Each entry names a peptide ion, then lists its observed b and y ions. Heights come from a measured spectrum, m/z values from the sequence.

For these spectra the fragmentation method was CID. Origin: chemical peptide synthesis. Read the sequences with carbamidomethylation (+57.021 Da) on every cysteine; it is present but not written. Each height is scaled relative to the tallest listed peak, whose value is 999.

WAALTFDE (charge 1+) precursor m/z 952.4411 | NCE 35
(805.388, 999) <b7>
(690.361, 470) <b6>
(695.325, 390) <y6>
(543.293, 220) <b5>
(624.288, 190) <y5>
(511.203, 160) <y4>
(442.245, 150) <b4>
(329.161, 130) <b3>
(410.156, 60) <y3>
(766.362, 20) <y7>

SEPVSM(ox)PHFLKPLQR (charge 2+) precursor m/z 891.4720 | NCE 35
(783.435, 999) <y13 2+>
(1135.673, 699) <y9>
(513.314, 450) <y4>
(641.409, 200) <y5>
(847.956, 200) <y14 2+>
(1269.630, 200) <b11>
(685.374, 150) <y11 2+>
(754.493, 150) <y6>
(514.729, 100) <b9 2+>
(568.340, 100) <y9 2+>
(744.323, 100) <b7>
(901.562, 100) <y7>
(1141.535, 100) <b10>
(647.271, 50) <b6>
(1369.741, 50) <y11>
(1607.825, 50) <b14>

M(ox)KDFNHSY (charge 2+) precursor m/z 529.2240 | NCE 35
(520.215, 999) <y4>
(438.687, 833) <b7 2+>
(395.171, 312) <b6 2+>
(782.310, 312) <y6>
(406.172, 229) <y3>
(789.335, 229) <b6>
(269.113, 208) <y2>
(667.283, 146) <y5>
(276.138, 125) <b2>
(391.165, 125) <b3>
(182.081, 104) <y1>
(876.367, 104) <b7>
(652.276, 83) <b5>
(455.706, 21) <y7 2+>
(538.233, 21) <b4>
(910.405, 21) <y7>

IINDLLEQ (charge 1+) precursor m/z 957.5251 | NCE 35
(811.456, 999) <b7>
(682.413, 699) <b6>
(569.329, 500) <b5>
(844.441, 230) <y7>
(456.245, 220) <b4>
(731.357, 130) <y6>
(341.218, 30) <b3>
(617.314, 30) <y5>
(502.287, 20) <y4>
(389.203, 10) <y3>

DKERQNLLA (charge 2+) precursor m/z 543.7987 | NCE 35
(499.275, 999) <b8 2+>
(486.285, 420) <y8 2+>
(442.733, 330) <b7 2+>
(884.458, 120) <b7>
(529.273, 70) <b4>
(843.468, 70) <y7>
(771.374, 60) <b6>
(714.426, 50) <y6>
(558.325, 40) <y5>
(203.139, 30) <y2>
(316.223, 30) <y3>
(373.172, 30) <b3>
(430.266, 30) <y4>
(657.331, 30) <b5>
(244.129, 20) <b2>
(386.191, 20) <b6 2+>
(357.716, 10) <y6 2+>
(422.238, 10) <y7 2+>

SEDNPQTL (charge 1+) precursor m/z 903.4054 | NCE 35
(772.311, 999) <b7>
(458.261, 859) <y4>
(671.263, 490) <b6>
(543.205, 110) <b5>
(572.304, 110) <y5>
(446.152, 70) <b4>
(687.331, 70) <y6>

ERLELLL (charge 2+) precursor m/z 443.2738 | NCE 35
(754.446, 999) <b6>
(377.727, 579) <b6 2+>
(641.362, 290) <b5>
(132.102, 170) <y1>
(245.186, 160) <y2>
(528.278, 70) <b4>
(358.270, 40) <y3>
(286.151, 20) <b2>
(378.753, 20) <y6 2+>
(399.235, 20) <b3>
(600.397, 20) <y5>
(756.498, 10) <y6>

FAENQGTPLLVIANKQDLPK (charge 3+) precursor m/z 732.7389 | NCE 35
(803.980, 999) <y15 2+>
(925.031, 450) <y17 2+>
(989.552, 350) <y18 2+>
(724.945, 270) <y13 2+>
(868.009, 240) <y16 2+>
(775.469, 140) <y14 2+>
(590.257, 80) <b5>
(1025.552, 50) <b19 2+>
(348.155, 40) <b3>
(357.250, 40) <y3>
(462.198, 40) <b4>
(1026.594, 40) <y9>
(219.113, 30) <b2>
(244.166, 30) <y2>
(619.877, 30) <y11 2+>
(913.510, 30) <y8>
(920.484, 30) <b17 2+>
(513.801, 20) <y9 2+>
(563.335, 20) <y10 2+>
(600.335, 20) <y5>
(676.419, 20) <y12 2+>
(842.473, 20) <y7>
(647.278, 10) <b6>
(1125.663, 10) <y10>

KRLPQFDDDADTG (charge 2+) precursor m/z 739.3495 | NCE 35
(651.310, 999) <b11 2+>
(701.833, 250) <b12 2+>
(558.278, 200) <b9 2+>
(885.494, 200) <b7>
(1000.521, 160) <b8>
(1115.548, 110) <b9>
(593.796, 100) <b10 2+>
(623.399, 90) <b5>
(770.467, 70) <b6>
(1080.412, 60) <y10>
(500.764, 50) <b8 2+>
(398.287, 40) <b3>
(285.203, 30) <b2>
(443.251, 30) <b7 2+>
(855.300, 30) <y8>
(1186.585, 30) <b10>
(1193.496, 30) <y11>
(1301.612, 30) <b11>
(1349.597, 30) <y12>
(478.178, 10) <y5>
(708.232, 10) <y7>
(983.359, 10) <y9>

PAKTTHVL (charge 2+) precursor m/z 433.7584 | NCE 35
(368.229, 999) <y3>
(636.346, 110) <b6>
(698.420, 110) <y6>
(231.170, 70) <y2>
(318.677, 70) <b6 2+>
(570.325, 70) <y5>
(169.097, 60) <b2>
(349.713, 40) <y6 2+>
(769.457, 40) <y7>
(385.232, 30) <y7 2+>
(297.192, 20) <b3>
(469.277, 20) <y4>
(398.240, 10) <b4>

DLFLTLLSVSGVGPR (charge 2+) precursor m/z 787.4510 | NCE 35
(758.416, 999) <y8>
(485.283, 739) <y5>
(984.584, 639) <y10>
(572.315, 589) <y6>
(816.487, 460) <b7>
(1089.619, 440) <b10>
(871.500, 370) <y9>
(671.383, 340) <y7>
(329.193, 330) <y3>
(703.403, 240) <b6>
(1245.709, 220) <b12>
(903.519, 170) <b8>
(428.262, 150) <y4>
(673.396, 110) <y13 2+>
(1302.730, 110) <b13>
(1002.587, 100) <b9>
(272.172, 90) <y2>
(489.271, 80) <b4>
(1085.631, 80) <y11>
(1399.783, 80) <b14>
(599.861, 70) <y12 2+>
(729.938, 70) <y14 2+>
(590.318, 60) <b5>
(1146.641, 30) <b11>
(492.795, 20) <y10 2+>
(376.187, 10) <b3>
(543.319, 10) <y11 2+>
(1198.715, 10) <y12>

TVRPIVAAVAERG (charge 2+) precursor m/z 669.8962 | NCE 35
(982.568, 999) <y10>
(632.380, 370) <b12 2+>
(357.224, 210) <b3>
(907.572, 170) <b9>
(1107.652, 160) <b11>
(808.504, 120) <b8>
(772.431, 100) <y8>
(978.609, 90) <b10>
(569.838, 80) <y11 2+>
(602.326, 60) <y6>
(737.467, 60) <b7>
(232.140, 50) <y2>
(404.756, 50) <b8 2+>
(531.289, 40) <y5>
(567.361, 40) <b5>
(619.372, 40) <y12 2+>
(432.220, 30) <y4>
(454.277, 30) <b4>
(885.515, 30) <y9>
(201.123, 20) <b2>
(369.237, 20) <b7 2+>
(489.808, 20) <b10 2+>
(491.788, 20) <y10 2+>
(554.330, 10) <b11 2+>
(673.363, 10) <y7>

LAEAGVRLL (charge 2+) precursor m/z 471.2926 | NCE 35
(557.377, 999) <y5>
(757.457, 789) <y7>
(628.414, 589) <y6>
(385.208, 480) <b4>
(401.287, 440) <y3>
(185.128, 420) <b2>
(405.745, 310) <b8 2+>
(314.171, 270) <b3>
(500.355, 240) <y4>
(697.399, 230) <b7>
(379.232, 220) <y7 2+>
(541.298, 180) <b6>
(245.186, 150) <y2>
(442.230, 130) <b5>
(810.483, 130) <b8>
(828.494, 90) <y8>
(349.203, 80) <b7 2+>
(414.751, 60) <y8 2+>
(279.192, 40) <y5 2+>
(314.711, 40) <y6 2+>